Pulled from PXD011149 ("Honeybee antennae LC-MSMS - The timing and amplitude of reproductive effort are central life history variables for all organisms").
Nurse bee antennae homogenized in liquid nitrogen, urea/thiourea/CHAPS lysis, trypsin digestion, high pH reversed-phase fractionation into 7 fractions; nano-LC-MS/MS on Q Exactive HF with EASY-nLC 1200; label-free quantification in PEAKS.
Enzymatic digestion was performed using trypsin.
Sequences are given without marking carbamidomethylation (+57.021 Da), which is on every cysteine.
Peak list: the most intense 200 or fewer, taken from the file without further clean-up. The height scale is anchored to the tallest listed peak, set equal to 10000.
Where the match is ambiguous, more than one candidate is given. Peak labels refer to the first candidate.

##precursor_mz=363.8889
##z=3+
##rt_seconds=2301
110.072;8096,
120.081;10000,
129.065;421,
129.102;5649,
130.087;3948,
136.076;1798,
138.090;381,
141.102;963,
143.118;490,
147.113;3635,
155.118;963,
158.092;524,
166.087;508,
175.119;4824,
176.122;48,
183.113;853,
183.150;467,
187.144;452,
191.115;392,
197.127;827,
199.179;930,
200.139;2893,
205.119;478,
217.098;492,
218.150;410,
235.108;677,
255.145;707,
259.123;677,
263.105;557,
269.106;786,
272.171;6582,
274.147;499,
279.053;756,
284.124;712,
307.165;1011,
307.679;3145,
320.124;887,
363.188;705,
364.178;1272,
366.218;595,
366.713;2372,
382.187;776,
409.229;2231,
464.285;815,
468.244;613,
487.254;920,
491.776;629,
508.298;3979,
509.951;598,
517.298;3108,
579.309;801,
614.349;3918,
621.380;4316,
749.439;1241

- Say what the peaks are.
  175.12 -> y1 | 272.17 -> y2 | 409.23 -> y3 | 205.12 -> y3^2+ | 508.30 -> y4 | 621.38 -> y5 | 749.44 -> y6 | 158.09 -> y1-17 | 255.15 -> y2-17 | 366.71 -> y6-17^2+ | 200.14 -> a2 | 110.07 -> imm(H) | 176.12 -> y1 M+1

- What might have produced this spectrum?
  NLIQLVHPR, 99%

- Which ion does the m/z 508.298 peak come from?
  Ion y4 is the peak at m/z 508.298: the last 4 residues (VHPR), charge 1+.